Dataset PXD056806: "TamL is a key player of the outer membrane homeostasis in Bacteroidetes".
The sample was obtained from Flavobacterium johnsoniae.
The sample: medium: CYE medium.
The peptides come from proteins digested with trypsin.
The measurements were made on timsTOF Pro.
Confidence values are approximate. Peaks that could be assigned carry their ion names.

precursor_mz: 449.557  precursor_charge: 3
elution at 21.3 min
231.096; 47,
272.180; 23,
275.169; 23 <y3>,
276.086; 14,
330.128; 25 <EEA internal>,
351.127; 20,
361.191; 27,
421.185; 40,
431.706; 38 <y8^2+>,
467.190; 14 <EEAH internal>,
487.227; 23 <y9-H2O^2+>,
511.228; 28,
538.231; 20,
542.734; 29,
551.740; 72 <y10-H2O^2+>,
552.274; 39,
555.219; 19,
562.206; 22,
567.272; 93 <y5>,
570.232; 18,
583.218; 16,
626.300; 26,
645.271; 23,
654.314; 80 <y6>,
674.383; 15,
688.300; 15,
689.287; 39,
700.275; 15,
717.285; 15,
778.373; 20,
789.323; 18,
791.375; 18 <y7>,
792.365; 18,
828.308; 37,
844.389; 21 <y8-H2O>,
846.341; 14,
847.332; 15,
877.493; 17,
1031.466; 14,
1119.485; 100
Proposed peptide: LLEEAHSYEAGK
ID confidence: high
Not ruled out: none close
PTMs: none
Backbone bonds with an ion: 5 of 11
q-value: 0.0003
From protein: Methionyl-tRNA formyltransferase (fmt, A5FNN7)
Protein positions: 256-267
Order not shown by the fragments: L1-E4, Y8-E9, A10-K12